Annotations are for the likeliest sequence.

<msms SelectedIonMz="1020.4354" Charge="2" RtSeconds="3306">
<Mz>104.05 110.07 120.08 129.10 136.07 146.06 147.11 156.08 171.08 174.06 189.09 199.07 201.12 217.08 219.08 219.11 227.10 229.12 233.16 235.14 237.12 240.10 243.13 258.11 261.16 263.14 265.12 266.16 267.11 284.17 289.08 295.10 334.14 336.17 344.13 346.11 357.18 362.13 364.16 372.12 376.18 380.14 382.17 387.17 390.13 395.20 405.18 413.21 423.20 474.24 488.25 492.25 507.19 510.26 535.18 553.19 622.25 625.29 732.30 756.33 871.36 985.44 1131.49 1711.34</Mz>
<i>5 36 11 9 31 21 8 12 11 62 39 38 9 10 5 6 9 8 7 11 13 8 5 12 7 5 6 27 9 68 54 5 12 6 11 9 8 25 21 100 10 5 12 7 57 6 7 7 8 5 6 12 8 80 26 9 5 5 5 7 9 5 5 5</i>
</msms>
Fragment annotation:
147.11	y1 +K
284.17	y2 +H
413.21	y3 +E
510.26	y4 +P
625.29	y5 +D
756.33	y6 +M
871.36	y7 +D
174.06	b1 +(ac)-M
289.08	b2 +D
390.13	b3 +T
553.19	b4 +Y
129.10	y1-H2O
266.16	y2-H2O
395.20	y3-H2O
492.25	y4-H2O
372.12	b3-H2O
535.18	b4-H2O
146.06	a1
362.13	a3
189.09	int(DT-CO)
199.07	int(DT-H2O)
201.12	int(VE-CO)
217.08	int(DT)
227.10	int(PE)
229.12	int(VE)
233.16	int(FL-CO)
235.14	int(YV-CO)
237.12	int(TY-CO)
240.10	int(EQ-H2O)
258.11	int(EQ)
261.16	int(FL)
263.14	int(YV)
265.12	int(TY)
267.11	int(EH)
344.13	int(MDP)
357.18	int(VEQ)
364.16	int(PEH)
376.18	int(FLD)
380.14	int(DTY)
387.17	int(EQF-H2O)
405.18	int(EQF)
104.05	Imm-M
110.07	Imm-H
120.08	Imm-F
136.07	Imm-Y
Best candidate: (ac)-MDTYVEQFLDMDPEHK
Posterior probability: 0.99
Elemental formula: C89H130N20O31S2; Bond coverage: 11 of 15; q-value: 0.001; From protein: Tegument antigen (CSKR_108225, A0A8T1MSG8); Location: 1-16; Species: Clonorchis sinensis; Observed mass: 2038.856 Da

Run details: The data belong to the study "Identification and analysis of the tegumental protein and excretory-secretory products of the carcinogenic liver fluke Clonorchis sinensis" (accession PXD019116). Species in the dataset: Rattus norvegicus and Clonorchis sinensis. The proteins were cleaved with trypsin. Which instrument? LTQ Orbitrap Elite.